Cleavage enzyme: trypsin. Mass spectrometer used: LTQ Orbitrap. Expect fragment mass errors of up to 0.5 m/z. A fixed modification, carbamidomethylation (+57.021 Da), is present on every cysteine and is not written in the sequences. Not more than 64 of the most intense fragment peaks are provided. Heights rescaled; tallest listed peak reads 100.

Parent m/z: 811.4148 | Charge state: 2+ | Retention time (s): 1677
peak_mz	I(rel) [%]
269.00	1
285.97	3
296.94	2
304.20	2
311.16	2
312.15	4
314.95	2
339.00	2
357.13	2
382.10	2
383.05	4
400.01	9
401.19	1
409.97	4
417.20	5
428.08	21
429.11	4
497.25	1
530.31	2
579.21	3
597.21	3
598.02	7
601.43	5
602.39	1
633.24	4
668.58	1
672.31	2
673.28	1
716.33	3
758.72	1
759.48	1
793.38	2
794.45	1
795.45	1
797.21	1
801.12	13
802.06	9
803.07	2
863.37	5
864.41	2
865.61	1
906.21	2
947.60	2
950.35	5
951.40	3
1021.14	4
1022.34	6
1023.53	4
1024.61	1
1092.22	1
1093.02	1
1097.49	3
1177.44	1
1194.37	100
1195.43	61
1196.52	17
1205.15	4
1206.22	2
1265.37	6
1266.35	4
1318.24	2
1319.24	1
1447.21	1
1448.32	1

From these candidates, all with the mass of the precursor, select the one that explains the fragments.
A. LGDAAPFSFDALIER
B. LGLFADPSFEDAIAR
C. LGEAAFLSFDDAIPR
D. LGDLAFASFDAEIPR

LGDAAPFSFDALIER, labeled A. Counting the matched b and y ions gives 23 for A, 1 for B, 1 for C and 2 for D.

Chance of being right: 0.99
Fragment matches: 417.20 (y3) | 601.43 (y5) | 716.33 (y6) | 863.37 (y7) | 950.35 (y8) | 1097.49 (y9) | 1194.37 (y10) | 1265.37 (y11) | 633.24 (y11++) | 357.13 (b4) | 428.08 (b5) | 906.21 (b9) | 1021.14 (b10) | 339.00 (b4-H2O) | 409.97 (b5-H2O) | 400.01 (a5 or y3-NH3) | 429.11 (b5 13C) | 602.39 (y5 13C) | 864.41 (y7 13C) | 951.40 (y8 13C) | 1195.43 (y10 13C) | 1266.35 (y11 13C)